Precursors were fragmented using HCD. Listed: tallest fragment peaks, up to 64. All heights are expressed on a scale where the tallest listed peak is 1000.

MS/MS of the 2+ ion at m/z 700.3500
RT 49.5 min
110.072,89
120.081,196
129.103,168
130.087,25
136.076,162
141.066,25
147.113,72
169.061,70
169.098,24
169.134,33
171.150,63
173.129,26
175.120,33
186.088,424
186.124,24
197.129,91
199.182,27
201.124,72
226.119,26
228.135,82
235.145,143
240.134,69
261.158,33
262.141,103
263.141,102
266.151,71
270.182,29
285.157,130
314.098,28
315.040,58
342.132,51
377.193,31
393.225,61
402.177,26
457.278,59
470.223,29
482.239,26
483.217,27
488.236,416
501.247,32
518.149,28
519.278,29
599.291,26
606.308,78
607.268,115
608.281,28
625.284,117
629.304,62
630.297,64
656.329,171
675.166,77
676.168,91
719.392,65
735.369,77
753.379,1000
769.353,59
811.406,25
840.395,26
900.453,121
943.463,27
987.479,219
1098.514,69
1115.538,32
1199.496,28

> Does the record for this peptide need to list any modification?
None to report.

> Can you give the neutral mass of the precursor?
Subtract 1.00728 from the m/z and multiply the result by 2: 1398.685 Da.

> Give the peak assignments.
y1: 147.11
y2: 262.14
y4: 488.24
y6: 656.33
y7: 753.38
y7 2+: 377.19
y8: 900.45
y9: 987.48
y10: 1115.54
b2: 186.09
b3: 285.16
y1-H2O: 129.10
y1-NH3: 130.09
y4-H2O: 470.22
y7-H2O: 735.37
y10-NH3: 1098.51
y11-NH3 2+: 599.29
b2-NH3: 169.06
b5-H2O: 482.24
b5-NH3: 483.22
b6-H2O: 629.30
int. PA: 169.10
int. VQ: 228.14
int. PPA: 266.15
int. PED: 342.13
F immonium: 120.08

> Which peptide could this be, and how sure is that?
ANVQSFPPAPEDK (prob. 99%)